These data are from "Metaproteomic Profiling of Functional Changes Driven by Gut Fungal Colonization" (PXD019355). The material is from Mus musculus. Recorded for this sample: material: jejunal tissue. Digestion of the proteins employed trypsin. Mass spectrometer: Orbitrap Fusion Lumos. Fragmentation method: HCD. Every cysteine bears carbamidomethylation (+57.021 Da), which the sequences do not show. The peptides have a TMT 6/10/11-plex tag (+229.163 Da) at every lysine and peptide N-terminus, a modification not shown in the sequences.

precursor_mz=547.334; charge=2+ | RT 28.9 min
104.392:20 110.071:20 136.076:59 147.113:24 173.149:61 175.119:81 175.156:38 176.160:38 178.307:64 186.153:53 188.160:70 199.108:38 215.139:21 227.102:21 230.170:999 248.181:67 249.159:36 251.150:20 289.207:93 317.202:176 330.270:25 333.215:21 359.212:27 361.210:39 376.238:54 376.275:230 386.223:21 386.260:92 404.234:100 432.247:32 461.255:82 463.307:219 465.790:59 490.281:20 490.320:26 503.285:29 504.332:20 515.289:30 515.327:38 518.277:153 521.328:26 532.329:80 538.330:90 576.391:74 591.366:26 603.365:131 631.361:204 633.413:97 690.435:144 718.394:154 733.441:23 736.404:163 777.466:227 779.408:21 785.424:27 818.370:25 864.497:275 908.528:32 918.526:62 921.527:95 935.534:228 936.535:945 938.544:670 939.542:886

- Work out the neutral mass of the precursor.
  Result 1092.653 Da; calc: (m/z − 1.00728) × 2.

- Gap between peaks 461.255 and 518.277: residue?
  They sit 57.022 apart, and that matches glycine (G) (residue mass 57.021).

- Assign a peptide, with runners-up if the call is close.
  SSGGLSK
Match confidence: confident, 99%
Close rivals: none found

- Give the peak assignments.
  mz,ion
230.170,tag ion
289.207,a1
317.202,b1
376.238,a2
376.275,y1
386.223,b2-H2O
404.234,b2
461.255,b3
463.307,y2
490.281,a4
518.277,b4
538.330,prec-H2O²⁺
576.391,y3
603.365,a5
631.361,b5
633.413,y4
690.435,y5
718.394,b6
777.466,y6

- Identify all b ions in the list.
  b1, b2, b3, b4, b5 and b6.

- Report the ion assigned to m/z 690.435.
  m/z 690.435: y5, the last 5 residues (GGLSK), charge 1+.